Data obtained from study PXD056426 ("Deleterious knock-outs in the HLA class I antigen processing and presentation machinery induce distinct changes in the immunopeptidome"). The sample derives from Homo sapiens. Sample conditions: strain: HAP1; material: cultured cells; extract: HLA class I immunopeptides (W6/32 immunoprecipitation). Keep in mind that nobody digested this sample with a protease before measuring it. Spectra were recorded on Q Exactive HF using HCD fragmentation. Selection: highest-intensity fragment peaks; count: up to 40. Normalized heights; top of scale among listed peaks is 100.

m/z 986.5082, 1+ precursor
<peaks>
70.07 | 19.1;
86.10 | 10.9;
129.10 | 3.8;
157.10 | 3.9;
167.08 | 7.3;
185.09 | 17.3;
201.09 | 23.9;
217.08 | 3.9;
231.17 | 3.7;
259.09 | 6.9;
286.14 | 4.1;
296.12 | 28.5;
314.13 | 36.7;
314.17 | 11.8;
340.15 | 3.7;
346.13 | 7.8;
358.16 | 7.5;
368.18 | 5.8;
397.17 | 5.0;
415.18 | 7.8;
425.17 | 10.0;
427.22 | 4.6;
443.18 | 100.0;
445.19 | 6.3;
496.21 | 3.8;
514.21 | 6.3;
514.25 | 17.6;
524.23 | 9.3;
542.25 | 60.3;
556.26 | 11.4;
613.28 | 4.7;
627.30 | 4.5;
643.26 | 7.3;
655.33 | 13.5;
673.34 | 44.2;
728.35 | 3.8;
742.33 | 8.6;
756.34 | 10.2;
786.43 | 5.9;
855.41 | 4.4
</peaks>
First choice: AELPSEEVL, probability 99%
PTMs: none
Calculated mass: 985.4968 Da
Error: +4.2 ppm
Bond coverage: 5 of 8
Order taken from the database: A1-E2, P4-E6
Identified fragments:
ion	m/z
y2	231.17
y6	673.34
y7	786.43
b2	201.09
b3	314.17
b6	627.30
b7	756.34
b8	855.41
y6-H2O	655.33
a7	728.35
int. PSE-H2O	296.12
int. PSE	314.13
int. EEV-H2O	340.15
int. SEE	346.13
int. EEV	358.16
int. ELPS	427.22
int. PSEE	443.18
int. SEEV	445.19
int. PSEEV	542.25
imm P	70.07
imm L/I	86.10